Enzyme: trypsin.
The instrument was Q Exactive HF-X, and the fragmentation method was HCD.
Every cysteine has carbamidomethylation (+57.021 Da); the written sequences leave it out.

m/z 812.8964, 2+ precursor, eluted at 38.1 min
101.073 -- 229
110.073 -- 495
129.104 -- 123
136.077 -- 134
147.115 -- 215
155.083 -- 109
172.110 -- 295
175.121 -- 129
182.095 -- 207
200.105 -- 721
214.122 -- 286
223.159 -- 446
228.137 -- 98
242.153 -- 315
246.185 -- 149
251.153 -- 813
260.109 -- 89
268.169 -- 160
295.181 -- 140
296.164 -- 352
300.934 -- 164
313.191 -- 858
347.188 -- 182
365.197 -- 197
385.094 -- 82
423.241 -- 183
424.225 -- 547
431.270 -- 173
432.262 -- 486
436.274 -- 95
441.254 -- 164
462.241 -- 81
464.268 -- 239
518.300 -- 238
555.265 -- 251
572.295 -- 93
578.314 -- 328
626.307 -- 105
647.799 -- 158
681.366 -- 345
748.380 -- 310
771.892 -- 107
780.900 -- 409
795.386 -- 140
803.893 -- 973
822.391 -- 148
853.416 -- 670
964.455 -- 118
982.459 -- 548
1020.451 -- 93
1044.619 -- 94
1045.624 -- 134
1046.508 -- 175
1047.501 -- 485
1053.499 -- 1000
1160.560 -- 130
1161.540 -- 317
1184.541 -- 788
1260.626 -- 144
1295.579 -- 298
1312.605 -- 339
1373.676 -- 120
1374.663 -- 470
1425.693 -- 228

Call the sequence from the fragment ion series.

The neutral mass of the precursor (m/z 812.8964, 2+) is 1623.778 Da.

Here is the y series, read from the C-terminus and starting from water plus a proton (19.018):
y1 147.115: +128.097 = K
y2 246.185: +99.070 = V
y4 431.270: +185.085 = perhaps A + N, or G + Q (order unknown)
y5 518.300: +87.030 = S
y6 681.366: +163.066 = Y
y8 853.416: +172.050 = perhaps D + G (order unknown)
y9 982.459: +129.043 = E
y10 1053.499: +71.040 = A
y11 1184.541: +131.042 = M
y12 1312.605: +128.064 = Q
y13 1425.693: +113.088 = L/I
The whole peptide (MH+) lies 199.09 above the last y ion, matching perhaps A + Q (order unknown)

b fragments, read from the N-terminus, starting with one proton (1.007):
b2 200.105: +199.098 = perhaps A + Q (order unknown)
b3 313.191: +113.086 = L/I
b4 441.254: +128.063 = Q
b5 572.295: +131.041 = M

These steps get as far as {199.098}LQMAE{172.050}YS{185.085}VK, leaving the gaps open. Read L as L or I.

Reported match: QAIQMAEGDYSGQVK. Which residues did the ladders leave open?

Gap 199.098 -> QA (199.096)
Gap 172.050 -> GD (172.048)
Gap 185.085 -> GQ (185.080)
The peptide's calculated mass is 1623.756 Da.

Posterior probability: 99%
Fragment annotation: y1 = 147.115 | y2 = 246.185 | y4 = 431.270 | y5 = 518.300 | y6 = 681.366 | y8 = 853.416 | y9 = 982.459 | y10 = 1053.499 | y11 = 1184.541 | y12 = 1312.605 | y13 = 1425.693 | b2 = 200.105 | b3 = 313.191 | b4 = 441.254 | b5 = 572.295 | y1-H2O = 129.104 | y9-H2O = 964.455 | y12-NH3 = 1295.579 | y12-H2O^2+ = 647.799 | b2-H2O = 182.095 | b3-H2O = 295.181 | b3-NH3 = 296.164 | b4-H2O = 423.241 | b4-NH3 = 424.225 | b5-NH3 = 555.265 | b6-NH3 = 626.307 | a1 = 101.073 | a2 = 172.110 | p-H2O^2+ = 803.893 | int. QV = 228.137 | int. IQ = 242.153 | int. QM = 260.109 | immonium Y = 136.077